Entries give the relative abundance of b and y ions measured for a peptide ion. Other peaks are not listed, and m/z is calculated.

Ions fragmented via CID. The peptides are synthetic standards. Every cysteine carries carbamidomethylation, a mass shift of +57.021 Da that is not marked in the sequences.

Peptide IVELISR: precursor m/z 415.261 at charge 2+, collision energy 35
(175.119 2) (y1) / (213.160 43) (b2) / (262.151 10) (y2) / (342.202 11) (b3) /
(358.719 1) (y6^2) / (375.235 16) (y3) / (455.286 9) (b4) / (488.319 18) (y4) /
(568.370 5) (b5) / (617.362 100) (y5) / (655.403 1) (b6) / (716.430 6) (y6)

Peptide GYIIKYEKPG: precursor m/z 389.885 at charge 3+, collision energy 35
(221.092 8) (b2) / (334.176 3) (b3) / (361.198 2) (y6^2) / (417.740 16) (y7^2) /
(474.282 100) (y8^2) / (593.293 1) (y5)

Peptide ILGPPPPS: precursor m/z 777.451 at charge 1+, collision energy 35
(284.197 5) (b3) / (300.155 17) (y3) / (397.208 64) (y4) / (478.302 8) (b5) /
(494.261 100) (y5) / (551.282 69) (y6) / (575.355 7) (b6) / (664.366 4) (y7) /
(672.408 7) (b7)

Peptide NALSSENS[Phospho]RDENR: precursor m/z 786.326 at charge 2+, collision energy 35
(289.162 7) (y2) / (299.171 2) (b3) / (386.203 1) (b4) / (418.204 11) (y3) /
(533.231 3) (y4) / (593.728 2) (y9^2) / (602.278 2) (b6) / (637.244 10) (y10^2) /
(642.249 1) (b11^2) / (689.333 5) (y5) / (693.786 8) (y11^2) / (699.270 1) (b12^2) /
(729.304 100) (y12^2) / (856.331 2) (y6) / (970.374 2) (y7) / (1039.420 2) (b9) /
(1154.447 7) (b10) / (1186.448 4) (y9) / (1273.480 2) (y10) / (1283.490 6) (b11) /
(1397.533 1) (b12)